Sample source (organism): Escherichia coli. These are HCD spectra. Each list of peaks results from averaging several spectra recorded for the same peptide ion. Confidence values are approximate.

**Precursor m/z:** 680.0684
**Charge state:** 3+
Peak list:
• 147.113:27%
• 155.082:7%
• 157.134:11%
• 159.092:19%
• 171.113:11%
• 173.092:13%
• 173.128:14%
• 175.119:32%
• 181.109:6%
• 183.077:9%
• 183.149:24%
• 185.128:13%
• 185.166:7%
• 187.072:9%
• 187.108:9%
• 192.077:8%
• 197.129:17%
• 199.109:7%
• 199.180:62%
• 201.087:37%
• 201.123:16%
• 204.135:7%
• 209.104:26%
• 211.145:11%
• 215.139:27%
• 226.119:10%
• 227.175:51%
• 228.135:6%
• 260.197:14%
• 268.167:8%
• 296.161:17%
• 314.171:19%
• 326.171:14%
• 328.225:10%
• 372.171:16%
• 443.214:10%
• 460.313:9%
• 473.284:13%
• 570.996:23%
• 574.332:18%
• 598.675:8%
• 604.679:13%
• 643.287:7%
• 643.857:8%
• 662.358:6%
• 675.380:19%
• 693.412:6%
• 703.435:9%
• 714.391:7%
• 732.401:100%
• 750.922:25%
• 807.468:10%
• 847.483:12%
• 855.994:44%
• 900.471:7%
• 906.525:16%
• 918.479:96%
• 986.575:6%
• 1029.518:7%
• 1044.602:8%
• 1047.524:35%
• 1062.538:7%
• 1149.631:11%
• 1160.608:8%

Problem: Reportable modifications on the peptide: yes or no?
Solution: None.

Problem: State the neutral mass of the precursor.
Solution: 2037.183 Da, which is the difference m/z − 1.00728 multiplied by 3.

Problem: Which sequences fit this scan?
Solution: LLTPIDVNKNNIKDTVIK 99%

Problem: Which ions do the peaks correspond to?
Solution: {"199.180": "a2", "227.175": "b2", "855.994": "y15 2+", "147.113": "y1", "750.922": "y13 2+", "570.996": "y15 3+", "906.525": "y16 2+", "260.197": "y2", "326.171": "internal PID", "604.679": "y16 3+", "847.483": "y15-NH3 2+", "807.468": "y14 2+", "328.225": "b3", "703.435": "y6", "460.313": "y4", "1044.602": "y9", "693.412": "y12 2+"}